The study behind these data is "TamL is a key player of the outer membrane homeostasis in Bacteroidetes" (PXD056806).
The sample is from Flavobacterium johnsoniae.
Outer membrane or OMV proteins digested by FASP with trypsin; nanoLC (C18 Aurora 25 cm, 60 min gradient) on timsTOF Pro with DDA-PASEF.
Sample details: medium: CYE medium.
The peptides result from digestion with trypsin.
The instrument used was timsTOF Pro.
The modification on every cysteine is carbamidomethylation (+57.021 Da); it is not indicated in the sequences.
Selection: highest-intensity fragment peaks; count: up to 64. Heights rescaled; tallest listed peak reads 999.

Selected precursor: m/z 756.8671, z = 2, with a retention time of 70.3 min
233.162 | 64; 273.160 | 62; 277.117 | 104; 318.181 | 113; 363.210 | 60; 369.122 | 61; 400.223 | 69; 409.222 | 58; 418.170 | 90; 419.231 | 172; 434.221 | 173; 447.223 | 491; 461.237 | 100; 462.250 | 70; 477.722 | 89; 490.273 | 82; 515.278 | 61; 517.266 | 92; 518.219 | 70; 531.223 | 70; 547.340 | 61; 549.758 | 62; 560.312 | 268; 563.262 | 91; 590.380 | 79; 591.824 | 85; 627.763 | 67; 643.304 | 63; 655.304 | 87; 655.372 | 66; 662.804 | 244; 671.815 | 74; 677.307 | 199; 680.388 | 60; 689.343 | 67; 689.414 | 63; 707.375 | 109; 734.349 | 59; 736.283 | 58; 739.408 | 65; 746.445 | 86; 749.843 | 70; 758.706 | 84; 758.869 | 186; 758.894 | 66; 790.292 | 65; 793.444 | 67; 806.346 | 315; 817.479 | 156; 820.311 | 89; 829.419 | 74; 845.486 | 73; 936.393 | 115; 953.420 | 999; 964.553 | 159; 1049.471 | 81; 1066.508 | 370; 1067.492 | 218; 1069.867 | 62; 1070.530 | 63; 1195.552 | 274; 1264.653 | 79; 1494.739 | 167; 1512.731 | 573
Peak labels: y4+ 434.221, y5+ 563.262, y6+ 677.307, y7+ 806.346, y8+ 953.420, y9+ 1066.508, y10+ 1195.552, y11++ 671.815, b3+ 318.181, b4+ 447.223, b5+ 560.312, b6+ 707.375, y8-NH3+ 936.393, y9-NH3+ 1049.471, y11-H2O++ 662.804, a4+ 419.231, int FE 277.117
Ranked matches:
  AVFEIFENETDAK	secure
PTMs: none; Elemental formula: C68H101N15O24; Calculated mass: 1511.7144 Da; Mass error: +3.5 ppm; Explained intensity: 49%; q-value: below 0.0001; Neutral mass: 1511.720 Da; Order not shown by the fragments: A1-V2, T10-K13